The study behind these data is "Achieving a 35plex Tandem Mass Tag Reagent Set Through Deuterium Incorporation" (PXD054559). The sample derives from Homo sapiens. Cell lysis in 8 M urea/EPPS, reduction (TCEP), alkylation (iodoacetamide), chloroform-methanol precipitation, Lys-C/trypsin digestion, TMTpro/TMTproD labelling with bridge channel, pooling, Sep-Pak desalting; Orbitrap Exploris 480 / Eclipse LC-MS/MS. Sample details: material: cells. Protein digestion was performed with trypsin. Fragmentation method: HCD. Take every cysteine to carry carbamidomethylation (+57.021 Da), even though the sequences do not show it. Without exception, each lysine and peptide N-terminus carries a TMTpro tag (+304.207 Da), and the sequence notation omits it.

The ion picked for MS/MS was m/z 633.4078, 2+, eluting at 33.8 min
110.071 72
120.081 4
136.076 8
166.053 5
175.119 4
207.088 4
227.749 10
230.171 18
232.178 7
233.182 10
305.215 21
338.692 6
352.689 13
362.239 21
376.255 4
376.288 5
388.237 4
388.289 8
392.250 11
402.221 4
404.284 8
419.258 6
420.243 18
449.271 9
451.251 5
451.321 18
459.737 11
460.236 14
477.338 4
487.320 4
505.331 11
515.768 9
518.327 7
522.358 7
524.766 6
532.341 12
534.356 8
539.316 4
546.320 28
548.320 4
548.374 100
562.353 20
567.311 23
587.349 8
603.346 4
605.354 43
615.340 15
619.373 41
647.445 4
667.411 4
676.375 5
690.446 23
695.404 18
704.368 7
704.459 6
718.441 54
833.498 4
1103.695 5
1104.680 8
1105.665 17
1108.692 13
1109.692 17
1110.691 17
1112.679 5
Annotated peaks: y2 548.374; b5 718.441; b4 619.373; a5 690.446; tag ion 305.215; b1 362.239; b3 562.353; y1 451.321; b2 449.271; a3 534.356; y4 704.459; y3 647.445
Best match: GSLGVPK [0.99]
Modifications: only the fixed ones | Explained intensity: 36% | Organism: Homo sapiens | Precursor neutral mass: 1264.801 Da | Order not fixed by the main ion series: none